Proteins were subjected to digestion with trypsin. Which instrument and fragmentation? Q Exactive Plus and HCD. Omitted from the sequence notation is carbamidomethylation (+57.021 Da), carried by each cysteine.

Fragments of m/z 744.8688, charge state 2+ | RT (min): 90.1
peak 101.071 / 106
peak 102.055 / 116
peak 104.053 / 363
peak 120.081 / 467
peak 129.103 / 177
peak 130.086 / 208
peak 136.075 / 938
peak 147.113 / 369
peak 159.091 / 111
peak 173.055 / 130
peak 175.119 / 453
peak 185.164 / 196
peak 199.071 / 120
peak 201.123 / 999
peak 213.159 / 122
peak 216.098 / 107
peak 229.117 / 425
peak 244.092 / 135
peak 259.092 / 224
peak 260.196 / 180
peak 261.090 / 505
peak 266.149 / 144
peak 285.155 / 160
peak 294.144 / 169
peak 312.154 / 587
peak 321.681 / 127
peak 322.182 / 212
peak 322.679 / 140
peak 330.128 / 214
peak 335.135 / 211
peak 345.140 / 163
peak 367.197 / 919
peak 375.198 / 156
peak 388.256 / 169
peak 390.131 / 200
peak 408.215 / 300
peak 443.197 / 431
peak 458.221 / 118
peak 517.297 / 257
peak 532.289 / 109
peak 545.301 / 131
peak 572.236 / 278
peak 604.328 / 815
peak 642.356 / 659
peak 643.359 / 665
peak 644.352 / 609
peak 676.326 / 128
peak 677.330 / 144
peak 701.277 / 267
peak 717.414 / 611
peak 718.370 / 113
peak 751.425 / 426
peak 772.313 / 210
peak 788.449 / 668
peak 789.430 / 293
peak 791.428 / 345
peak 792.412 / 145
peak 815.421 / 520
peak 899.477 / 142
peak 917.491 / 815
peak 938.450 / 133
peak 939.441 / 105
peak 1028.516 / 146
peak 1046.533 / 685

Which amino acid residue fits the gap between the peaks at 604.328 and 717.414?
The gap is 113.086, which matches leucine or isoleucine (L/I), residue mass 113.084.

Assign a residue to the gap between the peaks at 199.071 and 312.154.
Subtraction gives 113.083, which matches the residue mass of leucine or isoleucine (L/I) (113.084).

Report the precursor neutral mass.
The calculation (m/z − 1.00728) × 2 returns 1487.723 Da.

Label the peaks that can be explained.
{"imm(Q)": 101.07, "imm(E)": 102.06, "imm(M)": 104.05, "y(1)-H2O": 129.10, "y(1)-NH3": 130.09, "y(1)": 147.11, "b(2)": 199.07, "y(2)": 260.20, "b(3)-H2O": 294.14, "b(3)": 312.15, "internal EEA": 330.13, "internal SEQ": 345.14, "y(3)": 388.26, "internal MEE": 390.13, "b(4)": 443.20, "internal LSEQ": 458.22, "y(4)": 517.30, "b(5)": 572.24, "y(5)": 604.33, "b(6)": 701.28, "y(6)": 717.41, "b(7)": 772.31, "y(7)": 788.45, "y(8)-H2O": 899.48, "y(8)": 917.49, "y(9)-H2O": 1028.52, "y(9)": 1046.53}

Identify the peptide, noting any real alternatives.
[Gln->pyro-Glu]-QSLMEEALSEQIK (prob. 0.99)

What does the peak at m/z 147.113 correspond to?
m/z 147.113 is labelled y(1), which refers to the last residue (K), charge 1+.

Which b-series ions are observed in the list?
b2, b3, b4, b5, b6 and b7.

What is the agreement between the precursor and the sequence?
Theoretical m/z 744.8662; mass error +3.5 ppm.

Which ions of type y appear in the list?
y1, y2, y3, y4, y5, y6, y7, y8 and y9.